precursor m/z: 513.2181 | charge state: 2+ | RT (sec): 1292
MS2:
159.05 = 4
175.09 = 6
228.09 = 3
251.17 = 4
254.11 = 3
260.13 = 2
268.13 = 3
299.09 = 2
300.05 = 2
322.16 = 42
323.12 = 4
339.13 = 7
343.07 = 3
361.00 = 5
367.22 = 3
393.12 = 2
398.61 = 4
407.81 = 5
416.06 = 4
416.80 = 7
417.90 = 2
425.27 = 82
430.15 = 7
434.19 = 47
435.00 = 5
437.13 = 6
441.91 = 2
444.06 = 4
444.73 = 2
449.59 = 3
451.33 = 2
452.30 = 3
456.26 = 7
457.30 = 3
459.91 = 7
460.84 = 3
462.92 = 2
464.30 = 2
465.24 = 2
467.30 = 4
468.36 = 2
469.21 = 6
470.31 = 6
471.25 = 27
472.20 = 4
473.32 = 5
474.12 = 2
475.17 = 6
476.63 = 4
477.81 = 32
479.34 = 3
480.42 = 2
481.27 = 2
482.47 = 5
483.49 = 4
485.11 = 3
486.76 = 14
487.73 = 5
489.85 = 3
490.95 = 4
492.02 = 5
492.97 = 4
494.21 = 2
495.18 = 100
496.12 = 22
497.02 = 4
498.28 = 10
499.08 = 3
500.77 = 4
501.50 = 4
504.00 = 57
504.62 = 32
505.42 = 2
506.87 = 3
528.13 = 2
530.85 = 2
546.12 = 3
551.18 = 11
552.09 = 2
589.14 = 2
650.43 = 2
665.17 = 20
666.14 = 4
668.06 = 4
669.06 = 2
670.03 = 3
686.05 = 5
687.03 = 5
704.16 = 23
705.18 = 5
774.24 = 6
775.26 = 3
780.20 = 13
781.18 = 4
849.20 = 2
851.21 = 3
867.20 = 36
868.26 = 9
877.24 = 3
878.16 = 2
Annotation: 159.05 (b2), 175.09 (y1), 228.09 (b3-H2O), 322.16 (y2), 343.07 (b4-H2O), 361.00 (b4), 425.27 (y7-H2O++), 434.19 (y7++), 437.13 (y3), 475.17 (b5), 477.81 (y8++), 504.00 (precursor-H2O++), 551.18 (y4), 552.09 (y4 isotope), 589.14 (b6), 665.17 (y5), 666.14 (y5 isotope), 704.16 (b7), 705.18 (b7 isotope), 780.20 (y6), 781.18 (y6 isotope), 851.21 (b8), 867.20 (y7), 868.26 (y7 isotope)
Likeliest peptide: ASSDNNDFR
P(correct): 0.99
Chemical formula: C40H60N14O18
Calculated monoisotopic mass: 1024.4210 Da
Mass error: +0.6 ppm
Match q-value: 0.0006
Protein's organism: Escherichia coli
Order not shown by the fragments: none

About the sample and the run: The analysed material came from Escherichia coli. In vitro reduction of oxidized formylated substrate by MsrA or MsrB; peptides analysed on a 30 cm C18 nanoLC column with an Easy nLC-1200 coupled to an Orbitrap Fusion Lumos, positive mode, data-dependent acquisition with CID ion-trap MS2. The sample: method: C18 nanoLC, Orbitrap Fusion Lumos, positive mode, DDA CID. The protease here was trypsin. MS2 fragmentation method: CID. The fragment scans are low resolution (about ±0.5 m/z).